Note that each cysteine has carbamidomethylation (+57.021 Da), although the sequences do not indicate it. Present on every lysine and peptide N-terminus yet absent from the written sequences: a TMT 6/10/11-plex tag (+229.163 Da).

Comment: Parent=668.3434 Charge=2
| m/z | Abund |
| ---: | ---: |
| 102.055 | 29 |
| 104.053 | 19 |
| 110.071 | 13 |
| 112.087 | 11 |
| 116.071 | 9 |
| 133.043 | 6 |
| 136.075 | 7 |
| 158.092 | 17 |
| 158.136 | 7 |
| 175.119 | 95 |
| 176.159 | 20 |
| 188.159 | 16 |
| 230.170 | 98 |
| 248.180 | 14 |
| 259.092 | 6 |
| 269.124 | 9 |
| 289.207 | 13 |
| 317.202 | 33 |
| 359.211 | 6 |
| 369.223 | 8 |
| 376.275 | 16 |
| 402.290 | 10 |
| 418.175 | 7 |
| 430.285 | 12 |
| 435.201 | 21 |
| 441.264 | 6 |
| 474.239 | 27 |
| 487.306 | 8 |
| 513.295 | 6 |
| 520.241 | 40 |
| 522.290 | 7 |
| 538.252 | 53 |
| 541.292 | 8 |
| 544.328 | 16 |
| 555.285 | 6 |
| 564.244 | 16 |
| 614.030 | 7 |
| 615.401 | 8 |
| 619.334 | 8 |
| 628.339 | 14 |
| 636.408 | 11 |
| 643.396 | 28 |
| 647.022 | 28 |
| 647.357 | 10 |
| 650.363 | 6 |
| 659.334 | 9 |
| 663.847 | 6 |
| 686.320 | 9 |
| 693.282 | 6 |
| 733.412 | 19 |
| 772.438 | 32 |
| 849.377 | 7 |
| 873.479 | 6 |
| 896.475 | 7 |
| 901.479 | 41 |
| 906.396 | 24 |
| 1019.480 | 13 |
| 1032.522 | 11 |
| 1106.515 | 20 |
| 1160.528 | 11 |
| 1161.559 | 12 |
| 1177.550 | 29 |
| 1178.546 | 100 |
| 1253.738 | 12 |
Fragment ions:
m/z 102.055: Imm-E
m/z 104.053: Imm-M
m/z 112.087: Imm-R-NH3
m/z 158.092: y1-NH3
m/z 175.119: y1
m/z 230.170: whole tag
m/z 289.207: a1
m/z 317.202: b1
m/z 402.290: a2
m/z 418.175: y3-NH3
m/z 430.285: b2
m/z 435.201: y3
m/z 487.306: b3
m/z 544.328: b4
m/z 564.244: y4
m/z 615.401: a5
m/z 643.396: b5
m/z 659.334: parent-H2O 2+
m/z 693.282: y5
m/z 772.438: b6
m/z 849.377: y7
m/z 901.479: b7
m/z 906.396: y8
m/z 1019.480: y9
m/z 1032.522: b8
m/z 1161.559: b9
Peptide: SLGGVEEMER
Confidence in the match: confident, 99%
Mods: only the fixed ones; Molecular formula: C52[13C]4H95N14[15N]O20S; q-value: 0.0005; Species: Nematostella vectensis; Measured neutral mass: 1334.672 Da; Residues the ladder does not order: none

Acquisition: Origin (species): Nematostella vectensis. Sample details: material: decellularized mesoglea (extracellular matrix). Proteins were subjected to digestion with trypsin. Which instrument? Q Exactive.